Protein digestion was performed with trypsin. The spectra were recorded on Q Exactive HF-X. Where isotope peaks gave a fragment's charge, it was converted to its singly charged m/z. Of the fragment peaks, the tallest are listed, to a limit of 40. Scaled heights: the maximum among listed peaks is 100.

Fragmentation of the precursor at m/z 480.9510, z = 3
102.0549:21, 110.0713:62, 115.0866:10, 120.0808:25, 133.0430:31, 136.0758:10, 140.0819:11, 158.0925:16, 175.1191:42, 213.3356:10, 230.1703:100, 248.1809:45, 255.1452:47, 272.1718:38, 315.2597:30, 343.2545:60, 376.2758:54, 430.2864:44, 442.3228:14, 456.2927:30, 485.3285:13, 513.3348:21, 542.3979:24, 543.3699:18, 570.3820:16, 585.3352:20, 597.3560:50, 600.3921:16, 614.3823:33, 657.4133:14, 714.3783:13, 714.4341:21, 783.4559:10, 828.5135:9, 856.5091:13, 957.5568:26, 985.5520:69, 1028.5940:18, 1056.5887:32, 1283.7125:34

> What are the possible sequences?
[+229.1629]-IRDIEEAIPR
Match confidence: 99%

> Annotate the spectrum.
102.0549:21 imm E, 110.0713:62 unknown, 115.0866:10 unknown, 120.0808:25 unknown, 133.0430:31 unknown, 136.0758:10 unknown, 140.0819:11 unknown, 158.0925:16 y1-NH3, 175.1191:42 y1, 213.3356:10 unknown, 230.1703:100 whole tag, 248.1809:45 unknown, 255.1452:47 y2-NH3, 272.1718:38 y2, 315.2597:30 a1, 343.2545:60 b1, 376.2758:54 unknown, 430.2864:44 unknown, 442.3228:14 unknown, 456.2927:30 y4, 485.3285:13 unknown, 513.3348:21 unknown, 542.3979:24 unknown, 543.3699:18 unknown, 570.3820:16 unknown, 585.3352:20 y5, 597.3560:50 b3-NH3, 600.3921:16 unknown, 614.3823:33 b3, 657.4133:14 unknown, 714.3783:13 y6, 714.4341:21 unknown, 783.4559:10 unknown, 828.5135:9 a5, 856.5091:13 b5, 957.5568:26 a6, 985.5520:69 b6, 1028.5940:18 a7, 1056.5887:32 b7, 1283.7125:34 unknown

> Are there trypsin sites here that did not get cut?
The sequence shows 1: after R2.

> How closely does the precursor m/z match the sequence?
Theoretical m/z = 480.9506, thus error = +0.9 ppm.

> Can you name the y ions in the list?
y1, y2, y4, y5 and y6.

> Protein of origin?
Protein wntless homolog (WLS, Q5T9L3), residues 74 to 83.